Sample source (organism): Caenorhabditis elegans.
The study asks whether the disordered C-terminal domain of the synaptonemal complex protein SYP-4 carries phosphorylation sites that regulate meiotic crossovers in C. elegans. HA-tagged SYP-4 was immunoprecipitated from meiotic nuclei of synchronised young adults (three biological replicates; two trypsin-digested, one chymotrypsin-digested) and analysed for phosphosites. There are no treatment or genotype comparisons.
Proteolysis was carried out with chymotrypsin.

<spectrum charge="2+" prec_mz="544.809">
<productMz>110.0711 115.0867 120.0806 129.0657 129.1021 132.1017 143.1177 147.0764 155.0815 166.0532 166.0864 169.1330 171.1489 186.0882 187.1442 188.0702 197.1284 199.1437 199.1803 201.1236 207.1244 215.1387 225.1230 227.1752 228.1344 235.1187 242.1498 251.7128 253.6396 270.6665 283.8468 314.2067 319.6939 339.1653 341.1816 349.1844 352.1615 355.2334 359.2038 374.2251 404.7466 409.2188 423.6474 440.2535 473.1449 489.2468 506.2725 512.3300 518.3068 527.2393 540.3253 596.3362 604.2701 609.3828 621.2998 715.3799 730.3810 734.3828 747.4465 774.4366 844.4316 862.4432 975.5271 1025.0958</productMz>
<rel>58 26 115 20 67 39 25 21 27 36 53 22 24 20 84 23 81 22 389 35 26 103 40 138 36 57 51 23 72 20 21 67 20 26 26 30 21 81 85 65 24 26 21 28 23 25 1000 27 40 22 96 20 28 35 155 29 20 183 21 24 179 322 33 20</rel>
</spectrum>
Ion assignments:
y(1) 166.09
y(3) 409.22
y(4) 506.27
y(4)²⁺ 253.64
y(5) 621.30
y(6) 734.38
y(7) 862.44
y(8) 975.53
b(2) 227.18
b(3) 355.23
y(4)-NH3 489.25
y(5)-NH3 604.27
y(7)-H2O 844.43
a(2) 199.18
internal-IQ 242.15
imm. F 120.08
Top hit: IIQIDPSRF (prob. 99%)
Monoisotopic mass: 1087.6026 Da; Cleavages seen: 7 of 8; Observed mass: 1087.603 Da; Peptide ends: one end was not made by the enzyme